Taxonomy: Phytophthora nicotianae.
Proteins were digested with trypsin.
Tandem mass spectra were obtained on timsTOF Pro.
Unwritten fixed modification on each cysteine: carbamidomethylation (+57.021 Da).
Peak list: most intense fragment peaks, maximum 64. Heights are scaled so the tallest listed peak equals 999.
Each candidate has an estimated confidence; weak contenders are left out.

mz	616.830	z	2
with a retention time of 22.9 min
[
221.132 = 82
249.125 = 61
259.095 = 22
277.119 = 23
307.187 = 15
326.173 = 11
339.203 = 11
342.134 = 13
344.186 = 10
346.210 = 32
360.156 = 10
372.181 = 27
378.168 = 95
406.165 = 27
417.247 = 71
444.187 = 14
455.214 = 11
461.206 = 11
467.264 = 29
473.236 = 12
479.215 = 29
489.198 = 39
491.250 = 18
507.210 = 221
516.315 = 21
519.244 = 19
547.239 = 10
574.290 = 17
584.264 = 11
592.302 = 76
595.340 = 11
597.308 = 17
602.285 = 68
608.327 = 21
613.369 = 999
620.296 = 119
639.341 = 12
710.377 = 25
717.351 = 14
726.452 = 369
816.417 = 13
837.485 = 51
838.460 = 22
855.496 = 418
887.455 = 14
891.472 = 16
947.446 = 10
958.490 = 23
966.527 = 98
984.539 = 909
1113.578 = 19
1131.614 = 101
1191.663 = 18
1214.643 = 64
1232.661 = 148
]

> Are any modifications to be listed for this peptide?
No reportable modification.

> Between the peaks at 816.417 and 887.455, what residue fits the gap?
Gap 71.038: alanine (A), residue mass 71.037.

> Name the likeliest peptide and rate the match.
{"TFEELPVAAQK": "high"}

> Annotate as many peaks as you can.
* 613.37 = y6
* 984.54 = y9
* 855.50 = y8
* 726.45 = y7
* 507.21 = b4
* 1232.66 = precursor
* 620.30 = b5
* 1131.61 = y10
* 966.53 = y9-H2O
* 378.17 = b3
* 221.13 = a2
* 592.30 = a5
* 417.25 = y4
* 602.29 = b5-H2O
* 249.13 = b2
* 837.49 = y8-H2O
* 489.20 = b4-H2O
* 346.21 = y3
* 479.22 = a4
* 467.26 = int(PVAAQ)
* 372.18 = int(EEL)
* 406.17 = int(FEE)
* 277.12 = int(FE)
* 958.49 = b9
* 259.10 = int(EE)
* 516.32 = y5
* 519.24 = int(FEEL)
* 307.19 = y6(2+)
* 717.35 = b6
* 887.46 = b8
* 816.42 = b7
* 339.20 = int(PVAA)
* 360.16 = b3-H2O